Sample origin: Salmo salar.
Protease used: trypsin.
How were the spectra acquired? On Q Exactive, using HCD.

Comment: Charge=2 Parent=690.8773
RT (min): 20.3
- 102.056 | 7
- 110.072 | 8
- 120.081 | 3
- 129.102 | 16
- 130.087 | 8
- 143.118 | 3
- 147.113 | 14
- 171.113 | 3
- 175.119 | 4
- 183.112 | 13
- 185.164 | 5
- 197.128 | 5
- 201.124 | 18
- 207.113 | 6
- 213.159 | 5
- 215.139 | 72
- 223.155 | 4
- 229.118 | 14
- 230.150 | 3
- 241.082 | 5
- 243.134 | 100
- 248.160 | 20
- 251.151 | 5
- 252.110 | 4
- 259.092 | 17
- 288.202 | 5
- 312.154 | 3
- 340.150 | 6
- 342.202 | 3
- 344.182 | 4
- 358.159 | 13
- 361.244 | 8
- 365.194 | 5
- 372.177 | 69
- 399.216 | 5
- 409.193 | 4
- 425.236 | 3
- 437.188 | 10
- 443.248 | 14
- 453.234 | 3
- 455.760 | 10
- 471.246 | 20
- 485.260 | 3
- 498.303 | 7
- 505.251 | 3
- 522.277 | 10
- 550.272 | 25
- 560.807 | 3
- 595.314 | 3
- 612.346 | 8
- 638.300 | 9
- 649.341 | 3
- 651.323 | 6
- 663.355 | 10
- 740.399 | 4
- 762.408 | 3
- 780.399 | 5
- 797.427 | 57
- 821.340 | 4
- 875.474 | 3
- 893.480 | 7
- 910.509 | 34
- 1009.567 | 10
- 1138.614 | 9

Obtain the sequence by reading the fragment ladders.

The precursor sits at m/z 690.8773 with charge 2+, so the neutral mass is 1379.740 Da.

y ladder, read from the C-terminal end, beginning with water plus a proton (19.018):
y1 147.113: +128.095 = K
y2 248.160: +101.047 = T
y3 361.244: +113.084 = L/I
y4 498.303: +137.059 = H
y5 612.346: +114.043 = N
y6 740.399: +128.053 = Q
y7 797.427: +57.028 = G
y8 910.509: +113.082 = L/I
y10 1138.614: +228.105 = a gap that fits D + L/I, or E + V, or M + P, or N + N (order open)
From: last y ion; to: whole peptide (MH+); difference: 242.13 = a gap that fits E + L/I, or K + N (order open)

b ladder as read from the N-terminus, with a proton (1.007) as the base:
b2 243.134: +242.127 = a gap that fits E + L/I, or K + N (order open)
b3 372.177: +129.043 = E
b4 471.246: +99.069 = V

Putting the steps together: [242.127]EVLGQNHLTK. This is not a full sequence. Mass does not tell L from I, so L stands for either.

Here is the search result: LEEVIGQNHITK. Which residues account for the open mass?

- LE: calculated 242.127, observed 242.127
Peptide mass: 1379.741 Da (calculated).

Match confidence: secure
Assigned peaks: 147.113 -> y1, 248.160 -> y2, 361.244 -> y3, 498.303 -> y4, 612.346 -> y5, 740.399 -> y6, 797.427 -> y7, 399.216 -> y7^2, 910.509 -> y8, 455.760 -> y8^2, 1138.614 -> y10, 243.134 -> b2, 372.177 -> b3, 471.246 -> b4, 129.102 -> y1-H2O, 130.087 -> y1-NH3, 230.150 -> y2-H2O, 595.314 -> y5-NH3, 780.399 -> y7-NH3, 893.480 -> y8-NH3, 560.807 -> y10-H2O^2, 453.234 -> b4-H2O, 215.139 -> a2, 344.182 -> a3, 443.248 -> a4, 143.118 -> internal-IG-CO, 171.113 -> internal-IG, 185.164 -> internal-VI-CO, 201.124 -> internal-EV-CO, 213.159 -> internal-VI, 223.155 -> internal-HI-CO, 229.118 -> internal-EV, 241.082 -> internal-EE-H2O, 251.151 -> internal-HI, 252.110 -> internal-NH, 259.092 -> internal-EE, 340.150 -> internal-EEV-H2O, 342.202 -> internal-EVI, 358.159 -> internal-EEV, 365.194 -> internal-NHI, 437.188 -> internal-GQNH, 102.056 -> E immonium, 110.072 -> H immonium